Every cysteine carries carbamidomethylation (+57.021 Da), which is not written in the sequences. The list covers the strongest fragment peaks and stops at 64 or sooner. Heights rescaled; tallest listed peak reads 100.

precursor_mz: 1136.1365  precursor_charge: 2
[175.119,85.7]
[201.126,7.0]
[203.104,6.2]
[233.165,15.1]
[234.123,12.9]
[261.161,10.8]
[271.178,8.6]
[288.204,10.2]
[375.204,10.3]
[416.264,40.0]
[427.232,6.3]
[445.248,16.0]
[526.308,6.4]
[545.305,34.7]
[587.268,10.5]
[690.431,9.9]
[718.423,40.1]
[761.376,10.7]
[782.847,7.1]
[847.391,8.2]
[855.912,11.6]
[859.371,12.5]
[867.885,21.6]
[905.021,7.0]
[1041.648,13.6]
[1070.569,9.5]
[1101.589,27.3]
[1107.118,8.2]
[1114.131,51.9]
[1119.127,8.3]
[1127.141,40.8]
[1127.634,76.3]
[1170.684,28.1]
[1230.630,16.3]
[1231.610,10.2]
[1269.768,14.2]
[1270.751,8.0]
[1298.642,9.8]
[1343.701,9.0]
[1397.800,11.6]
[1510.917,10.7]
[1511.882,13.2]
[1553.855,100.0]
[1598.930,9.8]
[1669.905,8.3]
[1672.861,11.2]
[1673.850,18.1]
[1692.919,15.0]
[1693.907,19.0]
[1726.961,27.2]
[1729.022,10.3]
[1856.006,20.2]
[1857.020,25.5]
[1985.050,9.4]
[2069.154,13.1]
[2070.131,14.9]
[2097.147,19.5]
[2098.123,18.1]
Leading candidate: LFTTVRPLIEVQLSEEQIR (very strong, 99%)
Modified residues: none; Formula: C102H171N27O31; Theoretical neutral mass: 2270.2634 Da; Precursor mass error: -2.2 ppm; Matched intensity: 68%; Bond coverage: 13 of 18; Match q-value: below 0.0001; Species: Homo sapiens; Observed mass: 2270.258 Da; Residues whose order the peaks leave open: L1-F2, V5-R6, P7-L8, S14-E15
Peak assignments:
y1	175.119
int(TT)	203.104
a2	233.165
b2	261.161
y2-NH3	271.178
y2	288.204
y3	416.264
b4-H2O	445.248
y4	545.305
a6	690.431
b6	718.423
y6	761.376
y15^2+	905.021
b9	1041.648
y9	1101.589
prec-H2O^2+	1127.141
prec-NH3^2+	1127.634
b10	1170.684
y10	1230.630
b11	1269.768
y11	1343.701
b12	1397.800
b13	1510.917
y13	1553.855
y14-NH3	1692.919
b15	1726.961
b16	1856.006
b16 isotope	1857.020
a18	2069.154
b18	2097.147

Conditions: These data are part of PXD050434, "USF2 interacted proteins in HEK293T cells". The origin of the sample is Homo sapiens. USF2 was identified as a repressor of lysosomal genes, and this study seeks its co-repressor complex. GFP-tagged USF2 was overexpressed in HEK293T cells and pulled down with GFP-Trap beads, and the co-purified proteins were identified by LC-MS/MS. Recorded for this sample: strain: HEK293T; material: cells; genotype: overexpression of GFP-USF2; treatment: GFP-Trap pull-down (bait GFP-USF2); extract: GFP-Trap eluate. Enzymatic digestion was performed using trypsin. The instrument in this experiment was Orbitrap Exploris 240; ions were fragmented by HCD.